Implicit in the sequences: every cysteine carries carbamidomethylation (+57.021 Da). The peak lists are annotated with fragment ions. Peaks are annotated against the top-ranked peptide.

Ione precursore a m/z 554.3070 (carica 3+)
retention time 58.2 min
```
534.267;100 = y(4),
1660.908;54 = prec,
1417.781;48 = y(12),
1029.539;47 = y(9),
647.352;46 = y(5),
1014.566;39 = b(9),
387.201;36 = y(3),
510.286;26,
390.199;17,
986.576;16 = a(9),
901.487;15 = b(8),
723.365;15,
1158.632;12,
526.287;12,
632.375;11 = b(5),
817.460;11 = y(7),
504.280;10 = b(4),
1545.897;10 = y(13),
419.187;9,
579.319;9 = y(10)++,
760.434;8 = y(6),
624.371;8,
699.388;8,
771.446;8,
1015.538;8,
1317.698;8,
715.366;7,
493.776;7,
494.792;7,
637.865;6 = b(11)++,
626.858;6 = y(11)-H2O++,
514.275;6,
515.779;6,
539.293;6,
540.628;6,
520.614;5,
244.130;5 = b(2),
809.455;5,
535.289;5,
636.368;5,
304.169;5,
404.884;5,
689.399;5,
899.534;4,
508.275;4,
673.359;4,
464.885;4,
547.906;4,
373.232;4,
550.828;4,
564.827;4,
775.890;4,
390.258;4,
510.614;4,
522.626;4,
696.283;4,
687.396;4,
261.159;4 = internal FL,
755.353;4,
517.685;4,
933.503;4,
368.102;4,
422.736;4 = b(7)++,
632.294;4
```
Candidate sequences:
#1 DKFLKPDGLIFPDR 0.99
Modifications: none; Monoisotopic mass: 1659.8984 Da; Error: +0.4 ppm; Explained intensity: 63%; Measured neutral mass: 1659.899 Da; Order not fixed by the main ion series: F3-L4, P6-D7, P12-R14

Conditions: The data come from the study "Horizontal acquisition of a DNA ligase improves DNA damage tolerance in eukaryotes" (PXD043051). Sample source (organism): Adineta vaga. Experimental condition: material: whole animal soluble protein extract. The proteins underwent trypsin digestion. Note that the instrument was timsTOF Pro.